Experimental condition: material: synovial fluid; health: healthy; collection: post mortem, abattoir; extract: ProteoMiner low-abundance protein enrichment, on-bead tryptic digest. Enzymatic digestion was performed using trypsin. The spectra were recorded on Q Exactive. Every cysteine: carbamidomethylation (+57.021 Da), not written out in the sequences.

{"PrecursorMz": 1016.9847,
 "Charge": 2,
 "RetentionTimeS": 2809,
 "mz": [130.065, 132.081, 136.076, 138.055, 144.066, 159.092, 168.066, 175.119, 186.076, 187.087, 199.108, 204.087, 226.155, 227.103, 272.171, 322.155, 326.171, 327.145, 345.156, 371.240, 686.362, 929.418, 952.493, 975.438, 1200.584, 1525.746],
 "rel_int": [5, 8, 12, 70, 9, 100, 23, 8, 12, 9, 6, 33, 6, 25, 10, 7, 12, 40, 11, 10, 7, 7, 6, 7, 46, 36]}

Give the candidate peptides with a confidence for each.
GTWYPEVPKCEWEVPR
Reliability: 99%
Alternative assignments: n/a

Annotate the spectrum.
y1 175.119 | y2 272.171 | y3 371.240 | y5 686.362 | y7 975.438 | y9 1200.584 | y12 1525.746 | b3 345.156 | b3-H2O 327.145 | int(PE-CO) 199.108 | int(PK) 226.155 | int(PE) 227.103 | int(PEV) 326.171 | immonium Y 136.076 | immonium W 159.092

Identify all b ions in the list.
b3.

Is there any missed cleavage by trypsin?
Missed cleavages: 1; C-terminal to K9.

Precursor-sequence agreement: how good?
By calculation the m/z is 1016.9829, which means an error of +1.8 ppm.

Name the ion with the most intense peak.
You are looking at immonium W at m/z 159.092, which corresponds to the immonium ion of tryptophan.